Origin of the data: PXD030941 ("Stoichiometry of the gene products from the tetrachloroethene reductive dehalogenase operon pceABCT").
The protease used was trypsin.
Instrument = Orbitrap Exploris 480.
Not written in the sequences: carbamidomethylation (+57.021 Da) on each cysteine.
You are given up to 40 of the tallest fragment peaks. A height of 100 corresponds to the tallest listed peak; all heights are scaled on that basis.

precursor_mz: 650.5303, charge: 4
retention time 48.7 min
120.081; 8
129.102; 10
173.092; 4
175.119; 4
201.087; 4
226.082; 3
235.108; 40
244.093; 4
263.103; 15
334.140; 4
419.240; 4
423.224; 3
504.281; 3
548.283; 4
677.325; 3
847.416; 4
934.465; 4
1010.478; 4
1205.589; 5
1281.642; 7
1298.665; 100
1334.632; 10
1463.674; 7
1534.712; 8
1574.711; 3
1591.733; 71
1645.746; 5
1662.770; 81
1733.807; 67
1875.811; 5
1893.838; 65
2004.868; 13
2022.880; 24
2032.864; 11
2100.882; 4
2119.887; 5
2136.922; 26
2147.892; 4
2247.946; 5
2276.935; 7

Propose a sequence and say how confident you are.
DFAENECAAGAEERDEKEEFPR, almost certain

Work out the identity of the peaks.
[(1662.770, "y14"), (1591.733, "y13"), (1733.807, "y15"), (1893.838, "y16"), (235.108, "a2"), (2136.922, "y18"), (2022.880, "y17"), (263.103, "b2"), (2004.868, "y17-H2O"), (1334.632, "y10"), (120.081, "imm F"), (1534.712, "y12"), (1463.674, "y11"), (2247.946, "y19-H2O"), (1205.589, "y9"), (2119.887, "y18-NH3"), (1875.811, "y16-H2O"), (1645.746, "y14-NH3"), (201.087, "int AE"), (173.092, "int AE-CO"), (934.465, "y7"), (244.093, "int EN"), (334.140, "b3"), (548.283, "y4"), (419.240, "y3"), (175.119, "y1"), (677.325, "y5"), (226.082, "int EN-H2O"), (1574.711, "y13-NH3")]

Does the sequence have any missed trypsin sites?
The enzyme failed to cut after R14 and K17, giving a count of 2.